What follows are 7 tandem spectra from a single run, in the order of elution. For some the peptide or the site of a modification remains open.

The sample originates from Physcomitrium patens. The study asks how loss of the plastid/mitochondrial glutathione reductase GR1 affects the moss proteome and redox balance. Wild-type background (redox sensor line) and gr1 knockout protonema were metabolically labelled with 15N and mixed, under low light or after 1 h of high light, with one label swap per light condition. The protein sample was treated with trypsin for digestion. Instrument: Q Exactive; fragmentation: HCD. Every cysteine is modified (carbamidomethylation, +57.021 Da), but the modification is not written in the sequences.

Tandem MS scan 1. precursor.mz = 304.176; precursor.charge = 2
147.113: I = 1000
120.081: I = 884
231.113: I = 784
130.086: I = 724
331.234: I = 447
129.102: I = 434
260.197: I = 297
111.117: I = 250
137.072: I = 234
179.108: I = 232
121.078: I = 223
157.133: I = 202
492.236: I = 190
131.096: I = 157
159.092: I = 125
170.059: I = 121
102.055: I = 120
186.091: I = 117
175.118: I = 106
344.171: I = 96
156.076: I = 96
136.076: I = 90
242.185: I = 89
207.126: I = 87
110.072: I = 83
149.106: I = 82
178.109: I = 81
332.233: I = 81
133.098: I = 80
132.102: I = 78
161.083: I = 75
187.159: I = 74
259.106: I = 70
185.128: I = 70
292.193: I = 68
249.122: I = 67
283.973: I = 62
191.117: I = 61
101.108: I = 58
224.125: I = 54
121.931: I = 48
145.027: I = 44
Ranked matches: none found

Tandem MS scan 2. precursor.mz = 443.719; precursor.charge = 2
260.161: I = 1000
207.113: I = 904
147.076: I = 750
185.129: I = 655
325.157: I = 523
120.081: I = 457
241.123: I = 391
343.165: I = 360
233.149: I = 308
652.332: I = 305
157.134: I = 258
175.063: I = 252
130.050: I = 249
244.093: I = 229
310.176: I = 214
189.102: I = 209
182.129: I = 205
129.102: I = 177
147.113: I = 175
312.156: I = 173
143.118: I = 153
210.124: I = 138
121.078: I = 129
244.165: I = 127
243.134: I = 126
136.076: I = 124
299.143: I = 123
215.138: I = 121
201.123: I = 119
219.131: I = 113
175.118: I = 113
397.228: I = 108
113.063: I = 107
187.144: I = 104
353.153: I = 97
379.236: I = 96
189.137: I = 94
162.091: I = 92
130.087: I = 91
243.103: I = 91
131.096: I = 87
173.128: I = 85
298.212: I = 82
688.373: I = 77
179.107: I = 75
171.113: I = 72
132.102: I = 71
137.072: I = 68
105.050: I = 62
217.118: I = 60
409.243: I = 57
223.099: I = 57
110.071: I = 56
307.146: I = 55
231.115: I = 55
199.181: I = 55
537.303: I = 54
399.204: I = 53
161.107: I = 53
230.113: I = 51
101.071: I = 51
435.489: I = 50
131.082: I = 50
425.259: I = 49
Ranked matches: {"SFDQVYK": "85%", "anything else": "15%"}
Matched peaks:
260.161: I = 1000 none
207.113: I = 904 a2
147.076: I = 750 none
185.129: I = 655 none
325.157: I = 523 none
120.081: I = 457 imm(F)
241.123: I = 391 none
343.165: I = 360 none
233.149: I = 308 none
652.332: I = 305 y5
157.134: I = 258 none
175.063: I = 252 none
130.050: I = 249 none
244.093: I = 229 none
310.176: I = 214 y2
189.102: I = 209 none
182.129: I = 205 none
129.102: I = 177 y1-18
147.113: I = 175 y1
312.156: I = 173 none
143.118: I = 153 none
210.124: I = 138 none
121.078: I = 129 none
244.165: I = 127 none
243.134: I = 126 none
136.076: I = 124 imm(Y)
299.143: I = 123 none
215.138: I = 121 none
201.123: I = 119 none
219.131: I = 113 none
175.118: I = 113 none
397.228: I = 108 none
113.063: I = 107 none
187.144: I = 104 none
353.153: I = 97 none
379.236: I = 96 none
189.137: I = 94 none
162.091: I = 92 none
130.087: I = 91 y1-17
243.103: I = 91 none
131.096: I = 87 none
173.128: I = 85 none
298.212: I = 82 none
688.373: I = 77 none
179.107: I = 75 none
171.113: I = 72 none
132.102: I = 71 none
137.072: I = 68 none
105.050: I = 62 none
217.118: I = 60 none
409.243: I = 57 y3
223.099: I = 57 none
110.071: I = 56 none
307.146: I = 55 none
231.115: I = 55 none
199.181: I = 55 none
537.303: I = 54 y4
399.204: I = 53 none
161.107: I = 53 none
230.113: I = 51 none
101.071: I = 51 imm(Q)
435.489: I = 50 none
131.082: I = 50 none
425.259: I = 49 none

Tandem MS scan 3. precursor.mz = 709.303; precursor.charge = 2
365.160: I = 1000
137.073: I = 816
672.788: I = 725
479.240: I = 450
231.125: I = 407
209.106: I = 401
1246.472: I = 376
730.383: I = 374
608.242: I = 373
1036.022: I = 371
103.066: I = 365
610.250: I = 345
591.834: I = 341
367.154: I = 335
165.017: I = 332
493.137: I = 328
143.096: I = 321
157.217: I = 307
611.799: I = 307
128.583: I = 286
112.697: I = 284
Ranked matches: no peptide assigned

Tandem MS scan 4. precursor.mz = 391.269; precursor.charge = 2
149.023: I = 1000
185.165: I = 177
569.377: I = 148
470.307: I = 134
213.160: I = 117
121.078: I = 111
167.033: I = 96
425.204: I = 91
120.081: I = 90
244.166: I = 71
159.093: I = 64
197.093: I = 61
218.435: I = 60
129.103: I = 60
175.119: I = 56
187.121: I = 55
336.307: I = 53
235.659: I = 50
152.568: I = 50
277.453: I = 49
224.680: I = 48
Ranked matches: {"VIVPVVR": "45%", "anything else": "55%"}
Matched peaks:
149.023: I = 1000 none
185.165: I = 177 a2
569.377: I = 148 y5
470.307: I = 134 y4
213.160: I = 117 b2
121.078: I = 111 none
167.033: I = 96 none
425.204: I = 91 none
120.081: I = 90 none
244.166: I = 71 none
159.093: I = 64 none
197.093: I = 61 none
218.435: I = 60 none
129.103: I = 60 none
175.119: I = 56 y1
187.121: I = 55 none
336.307: I = 53 none
235.659: I = 50 y4(2+)
152.568: I = 50 none
277.453: I = 49 none
224.680: I = 48 none

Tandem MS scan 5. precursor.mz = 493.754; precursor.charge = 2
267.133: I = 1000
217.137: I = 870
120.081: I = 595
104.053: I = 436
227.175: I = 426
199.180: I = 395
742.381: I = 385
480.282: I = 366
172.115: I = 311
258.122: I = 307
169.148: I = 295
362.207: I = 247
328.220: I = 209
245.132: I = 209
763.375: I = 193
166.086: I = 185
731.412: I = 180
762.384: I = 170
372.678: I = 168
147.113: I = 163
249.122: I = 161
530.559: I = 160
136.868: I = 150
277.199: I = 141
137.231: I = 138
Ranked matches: {"MLFDYGLK": "50%", "anything else": "50%"}
Matched peaks:
267.133: I = 1000 none
217.137: I = 870 a2
120.081: I = 595 imm(F)
104.053: I = 436 imm(M)
227.175: I = 426 none
199.180: I = 395 none
742.381: I = 385 y6
480.282: I = 366 y4
172.115: I = 311 none
258.122: I = 307 none
169.148: I = 295 none
362.207: I = 247 none
328.220: I = 209 none
245.132: I = 209 b2
763.375: I = 193 none
166.086: I = 185 none
731.412: I = 180 none
762.384: I = 170 none
372.678: I = 168 none
147.113: I = 163 y1
249.122: I = 161 none
530.559: I = 160 none
136.868: I = 150 none
277.199: I = 141 none
137.231: I = 138 none

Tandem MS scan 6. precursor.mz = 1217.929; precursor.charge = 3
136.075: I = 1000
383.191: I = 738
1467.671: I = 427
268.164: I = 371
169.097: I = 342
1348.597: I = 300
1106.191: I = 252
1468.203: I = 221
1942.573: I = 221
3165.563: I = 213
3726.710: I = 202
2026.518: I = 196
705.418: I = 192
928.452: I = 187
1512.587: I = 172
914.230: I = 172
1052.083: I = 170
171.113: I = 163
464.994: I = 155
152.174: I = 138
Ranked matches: unassigned

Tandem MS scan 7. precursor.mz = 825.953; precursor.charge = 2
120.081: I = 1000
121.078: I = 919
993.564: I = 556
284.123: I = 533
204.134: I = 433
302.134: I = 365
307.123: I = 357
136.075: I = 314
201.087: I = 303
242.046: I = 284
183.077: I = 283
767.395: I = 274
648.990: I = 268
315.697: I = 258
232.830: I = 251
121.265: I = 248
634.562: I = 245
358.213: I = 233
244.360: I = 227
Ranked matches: {"EATLGSVLLGEITYGK": "90%"}
Matched peaks:
120.081: I = 1000 none
121.078: I = 919 none
993.564: I = 556 y9
284.123: I = 533 b3-18
204.134: I = 433 y2
302.134: I = 365 b3
307.123: I = 357 none
136.075: I = 314 imm(Y)
201.087: I = 303 b2
242.046: I = 284 none
183.077: I = 283 b2-18
767.395: I = 274 y7
648.990: I = 268 none
315.697: I = 258 none
232.830: I = 251 none
121.265: I = 248 none
634.562: I = 245 none
358.213: I = 233 none
244.360: I = 227 none